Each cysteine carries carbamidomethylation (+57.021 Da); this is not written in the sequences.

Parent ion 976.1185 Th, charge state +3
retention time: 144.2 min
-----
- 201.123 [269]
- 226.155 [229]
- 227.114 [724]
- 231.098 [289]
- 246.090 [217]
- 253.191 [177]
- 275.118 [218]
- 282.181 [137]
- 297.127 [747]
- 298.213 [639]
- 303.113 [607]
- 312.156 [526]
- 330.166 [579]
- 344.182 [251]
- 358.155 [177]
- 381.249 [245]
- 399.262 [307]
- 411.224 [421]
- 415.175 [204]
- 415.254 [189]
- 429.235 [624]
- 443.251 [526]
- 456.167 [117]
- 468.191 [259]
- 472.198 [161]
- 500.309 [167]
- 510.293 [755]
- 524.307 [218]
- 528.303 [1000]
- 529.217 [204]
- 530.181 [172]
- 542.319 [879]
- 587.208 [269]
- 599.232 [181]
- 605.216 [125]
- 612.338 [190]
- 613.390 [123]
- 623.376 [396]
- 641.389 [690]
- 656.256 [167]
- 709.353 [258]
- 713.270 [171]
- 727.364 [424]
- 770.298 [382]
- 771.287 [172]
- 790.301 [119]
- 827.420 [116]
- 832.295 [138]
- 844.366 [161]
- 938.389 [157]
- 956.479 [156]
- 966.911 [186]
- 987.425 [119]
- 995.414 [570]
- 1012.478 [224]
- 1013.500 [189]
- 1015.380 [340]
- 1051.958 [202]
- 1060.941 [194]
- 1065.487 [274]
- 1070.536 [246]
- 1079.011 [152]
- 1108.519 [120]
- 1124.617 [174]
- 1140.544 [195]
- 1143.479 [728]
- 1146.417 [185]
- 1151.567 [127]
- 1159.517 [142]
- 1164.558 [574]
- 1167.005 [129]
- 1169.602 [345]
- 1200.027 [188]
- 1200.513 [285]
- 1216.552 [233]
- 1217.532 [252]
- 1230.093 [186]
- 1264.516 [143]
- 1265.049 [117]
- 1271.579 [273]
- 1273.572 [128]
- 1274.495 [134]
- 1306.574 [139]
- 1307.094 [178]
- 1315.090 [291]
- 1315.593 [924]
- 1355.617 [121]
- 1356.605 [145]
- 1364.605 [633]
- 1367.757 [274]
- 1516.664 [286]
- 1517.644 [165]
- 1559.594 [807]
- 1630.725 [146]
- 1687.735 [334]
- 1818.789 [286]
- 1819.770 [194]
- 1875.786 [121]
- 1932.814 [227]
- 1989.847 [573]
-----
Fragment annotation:
m/z 297.127: y2
m/z 468.191: y5
m/z 599.232: y6
m/z 656.256: y7
m/z 713.270: y8
m/z 770.298: y9
m/z 1015.380: y12
m/z 1146.417: y13
m/z 1274.495: y15
m/z 1559.594: y18
m/z 1143.479: y24 2+
m/z 1200.027: y25 2+
m/z 1264.516: y26 2+
m/z 1315.090: y27 2+
m/z 1364.605: y28 2+
m/z 298.213: b3
m/z 399.262: b4
m/z 528.303: b5
m/z 641.389: b6
m/z 1124.617: b10
m/z 1367.757: b12
m/z 956.479: b18 2+
m/z 1013.500: b20 2+
m/z 1079.011: b21 2+
m/z 1164.558: b24 2+
m/z 1230.093: b25 2+
m/z 1315.593: b28 2+
m/z 1306.574: y27-NH3 2+
m/z 1355.617: y28-H2O 2+
m/z 381.249: b4-H2O
m/z 510.293: b5-H2O
m/z 623.376: b6-H2O
m/z 1307.094: b28-NH3 2+
m/z 500.309: a5
m/z 613.390: a6
m/z 201.123: internal VT
m/z 226.155: internal PK
m/z 231.098: internal TE
m/z 246.090: internal GMG
m/z 303.113: internal GGMG
m/z 312.156: internal VTE-H2O
m/z 330.166: internal VTE
m/z 344.182: internal TEI
m/z 429.235: internal VVTE
m/z 443.251: internal VTEI
m/z 612.338: internal PKEEK
m/z 727.364: internal PKEEKD
Leading candidate: VVVTEIPKEEKDPGMGAMGGMGGGMGGGMF
Assignment confidence: 99%
Other candidates: none found
Mods: none | Formula: C123H200N32O40S5 | Calculated mass: 2925.3203 Da | Matched intensity: 59% | Backbone bonds with an ion: 17 of 29 | Taxon: Homo sapiens

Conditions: Sample origin: Homo sapiens. Peptides were fragmented with HCD.